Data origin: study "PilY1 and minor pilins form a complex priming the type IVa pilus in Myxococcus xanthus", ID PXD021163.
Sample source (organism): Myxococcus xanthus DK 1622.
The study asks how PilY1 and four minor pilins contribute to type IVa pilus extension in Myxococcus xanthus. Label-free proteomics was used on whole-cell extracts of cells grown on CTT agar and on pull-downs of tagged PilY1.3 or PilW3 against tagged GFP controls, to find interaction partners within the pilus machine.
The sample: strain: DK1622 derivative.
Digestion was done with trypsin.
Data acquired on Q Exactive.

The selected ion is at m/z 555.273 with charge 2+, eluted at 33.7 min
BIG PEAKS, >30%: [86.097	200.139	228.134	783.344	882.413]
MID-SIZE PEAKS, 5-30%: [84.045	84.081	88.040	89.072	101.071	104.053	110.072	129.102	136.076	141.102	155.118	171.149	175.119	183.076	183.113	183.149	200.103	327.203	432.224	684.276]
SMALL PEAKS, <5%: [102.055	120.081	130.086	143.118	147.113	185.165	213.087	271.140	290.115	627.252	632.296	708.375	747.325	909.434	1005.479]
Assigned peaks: 175.119 (y1), 627.252 (y4), 684.276 (y5), 783.344 (y6), 882.413 (y7), 228.134 (b2), 327.203 (b3), 200.139 (a2), 84.045 (immonium E-H2O), 86.097 (immonium L/I), 102.055 (immonium E), 136.076 (immonium Y)
Match: NIVVGC[Carbamidomethyl]YER [0.99]
Share of listed intensity explained: 68%; Backbone bonds with an ion: 5 of 8; Protein's organism: Myxococcus xanthus; Precursor neutral mass: 1108.531 Da